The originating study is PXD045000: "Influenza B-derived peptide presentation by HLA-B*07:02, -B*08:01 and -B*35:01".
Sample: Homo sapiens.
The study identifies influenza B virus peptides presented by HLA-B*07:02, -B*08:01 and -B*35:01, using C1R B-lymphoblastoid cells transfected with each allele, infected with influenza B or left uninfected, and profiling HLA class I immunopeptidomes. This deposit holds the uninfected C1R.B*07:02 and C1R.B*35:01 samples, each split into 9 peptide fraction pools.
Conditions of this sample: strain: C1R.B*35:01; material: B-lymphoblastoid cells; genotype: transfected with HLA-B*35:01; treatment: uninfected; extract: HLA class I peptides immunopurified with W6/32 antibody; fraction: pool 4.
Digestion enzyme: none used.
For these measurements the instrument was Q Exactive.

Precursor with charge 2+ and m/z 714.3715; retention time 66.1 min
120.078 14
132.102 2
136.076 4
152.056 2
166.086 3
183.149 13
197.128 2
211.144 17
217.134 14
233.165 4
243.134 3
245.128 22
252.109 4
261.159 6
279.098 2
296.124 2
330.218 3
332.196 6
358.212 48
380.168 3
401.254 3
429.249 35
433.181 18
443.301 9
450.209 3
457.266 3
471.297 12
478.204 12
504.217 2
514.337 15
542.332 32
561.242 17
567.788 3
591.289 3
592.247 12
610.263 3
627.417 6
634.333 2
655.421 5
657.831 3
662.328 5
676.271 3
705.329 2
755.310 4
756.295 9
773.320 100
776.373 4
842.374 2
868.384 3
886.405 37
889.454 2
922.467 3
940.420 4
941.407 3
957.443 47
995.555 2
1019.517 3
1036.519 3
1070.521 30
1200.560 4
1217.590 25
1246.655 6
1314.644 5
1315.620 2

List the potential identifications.
  LPFLALPDGAHNY - 99%

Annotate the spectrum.
* 120.078 = F immonium
* 136.076 = Y immonium
* 183.149 = a2+
* 211.144 = b2+
* 217.134 = int PF-CO
* 233.165 = int FL-CO
* 245.128 = int PF
* 252.109 = int HN
* 261.159 = int FL
* 279.098 = y2-NH3+
* 296.124 = y2+
* 330.218 = a3+
* 332.196 = int FLA
* 358.212 = b3+
* 380.168 = int GAHN
* 429.249 = int PFLA
* 433.181 = y3+
* 443.301 = a4+
* 471.297 = b4+
* 478.204 = int PDGAH
* 504.217 = y4+
* 514.337 = a5+
* 542.332 = b5+
* 561.242 = y5+
* 592.247 = int PDGAHN
* 627.417 = a6+
* 655.421 = b6+
* 657.831 = y12++
* 676.271 = y6+
* 755.310 = y7-H2O+
* 756.295 = y7-NH3+
* 773.320 = y7+
* 868.384 = y8-H2O+
* 886.405 = y8+
* 940.420 = y9-NH3+
* 957.443 = y9+
* 995.555 = b10+
* 1070.521 = y10+
* 1200.560 = y11-NH3+
* 1217.590 = y11+
* 1246.655 = b12+
* 1314.644 = y12+

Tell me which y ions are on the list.
y2, y3, y4, y5, y6, y7, y8, y9, y10, y11 and y12.